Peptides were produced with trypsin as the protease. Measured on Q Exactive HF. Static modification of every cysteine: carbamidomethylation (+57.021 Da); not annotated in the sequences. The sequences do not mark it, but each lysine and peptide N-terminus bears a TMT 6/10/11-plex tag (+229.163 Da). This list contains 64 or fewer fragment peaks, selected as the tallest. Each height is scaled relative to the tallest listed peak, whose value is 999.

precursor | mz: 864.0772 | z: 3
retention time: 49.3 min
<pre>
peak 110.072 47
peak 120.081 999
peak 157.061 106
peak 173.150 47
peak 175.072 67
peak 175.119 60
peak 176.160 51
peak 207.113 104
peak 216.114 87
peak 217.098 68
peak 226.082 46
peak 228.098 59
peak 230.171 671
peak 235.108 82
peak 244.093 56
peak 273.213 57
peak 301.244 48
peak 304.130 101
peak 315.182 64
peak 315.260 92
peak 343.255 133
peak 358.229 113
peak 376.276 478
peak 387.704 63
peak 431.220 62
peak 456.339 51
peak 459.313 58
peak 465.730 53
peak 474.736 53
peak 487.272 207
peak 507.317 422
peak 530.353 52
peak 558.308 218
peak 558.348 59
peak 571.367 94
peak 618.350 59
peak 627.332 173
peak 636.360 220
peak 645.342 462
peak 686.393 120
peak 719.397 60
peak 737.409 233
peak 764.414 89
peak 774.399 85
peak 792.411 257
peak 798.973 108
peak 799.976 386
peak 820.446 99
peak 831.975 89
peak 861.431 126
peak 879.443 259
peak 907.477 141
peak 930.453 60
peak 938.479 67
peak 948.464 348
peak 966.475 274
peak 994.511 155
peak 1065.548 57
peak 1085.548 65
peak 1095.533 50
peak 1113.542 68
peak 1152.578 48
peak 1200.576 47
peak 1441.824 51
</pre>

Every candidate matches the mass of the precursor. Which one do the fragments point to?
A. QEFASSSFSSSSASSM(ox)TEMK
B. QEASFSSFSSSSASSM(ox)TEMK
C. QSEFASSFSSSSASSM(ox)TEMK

Chosen: B (QEASFSSFSSSSASSM(ox)TEMK). Matched b and y fragment ions: 11 for A, 13 for B and 10 for C.

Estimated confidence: very high, 99%
Peak labels:
120.081  immonium F
230.171  whole tag
376.276  y1
645.342  b4
507.317  y2
948.464  b7-18
966.475  b7
879.443  b6
792.411  b5
737.409  y4
636.360  y3
558.308  b3
487.272  b2
627.332  b4-18
994.511  y7-64
907.477  y6-64
861.431  b6-18
358.229  b1
157.061  int(SS-18)
207.113  int(SF-28)
820.446  y5-64
764.414  a5
774.399  b5-18
235.108  int(SF)
1113.542  b8
217.098  int(SF-18)
175.072  int(SS)
938.479  a7
1085.548  a8
719.397  y4-18
618.350  y3-18
1065.548  y8-64
1095.533  b8-18
1152.578  y9-64
1200.576  b9